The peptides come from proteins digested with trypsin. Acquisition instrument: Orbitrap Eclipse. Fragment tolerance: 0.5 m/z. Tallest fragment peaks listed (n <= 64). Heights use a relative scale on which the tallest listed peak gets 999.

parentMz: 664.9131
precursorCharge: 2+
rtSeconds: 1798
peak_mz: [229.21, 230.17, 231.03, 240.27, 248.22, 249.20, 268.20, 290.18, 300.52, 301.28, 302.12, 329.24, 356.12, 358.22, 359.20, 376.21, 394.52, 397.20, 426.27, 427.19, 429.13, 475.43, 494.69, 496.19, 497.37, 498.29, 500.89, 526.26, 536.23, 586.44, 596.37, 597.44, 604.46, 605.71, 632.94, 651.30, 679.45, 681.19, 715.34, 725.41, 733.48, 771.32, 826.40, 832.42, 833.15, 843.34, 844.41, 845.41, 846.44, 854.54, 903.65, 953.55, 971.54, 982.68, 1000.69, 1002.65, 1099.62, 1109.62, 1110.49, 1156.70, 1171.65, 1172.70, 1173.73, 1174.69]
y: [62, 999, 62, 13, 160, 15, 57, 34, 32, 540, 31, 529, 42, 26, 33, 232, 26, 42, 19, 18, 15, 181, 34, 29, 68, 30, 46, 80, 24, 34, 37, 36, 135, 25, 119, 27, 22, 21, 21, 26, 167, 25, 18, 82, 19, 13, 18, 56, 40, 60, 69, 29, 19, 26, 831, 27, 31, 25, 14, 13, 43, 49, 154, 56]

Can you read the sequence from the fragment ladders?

Neutral mass 1327.812 Da (precursor m/z 664.9131, 2+).

y ions, from the C-terminus, starting at water plus a proton (19.018):
y1 376.21: +357.19 = K(+229.16)
y2 475.43: +99.22 = V
y3 604.46: +129.03 = E
y4 733.48: +129.02 = E
y5 832.42: +98.94 = V
y6 903.65: +71.23 = A
y7 1000.69: +97.04 = P
Beyond the last y ion, up to the whole peptide (MH+): 328.13 = V with the terminal +229.16

From a start of one proton (1.007), the b ions read from the N-terminal end:
b1 329.24: +328.23 = V with the terminal +229.16
b3 497.37: +168.13 = a gap, perhaps A + P
b4 596.37: +99.00 = V
b5 725.41: +129.04 = E
b6 854.54: +129.13 = E
b7 953.55: +99.01 = V
From the last b ion to the whole peptide (MH+, less water): 357.26 = K(+229.16)

The sequence assigned to this spectrum is (tmt)-VPAVEEVK(tmt), and its computed mass is 1327.812 Da.

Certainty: 0.99
Fragment assignments: y7 (1000.69), a1 (301.28), b1 (329.24), y1 (376.21), y2 (475.43), y4 (733.48), y3 (604.46), y5 (832.42), y6 (903.65), b3 (497.37), b6 (854.54), y7^2 (500.89), b4 (596.37), y3-18 (586.44), y1-17 (359.20), b3 isotope (498.29), b7 (953.55), b5 (725.41), y7-18 (982.68)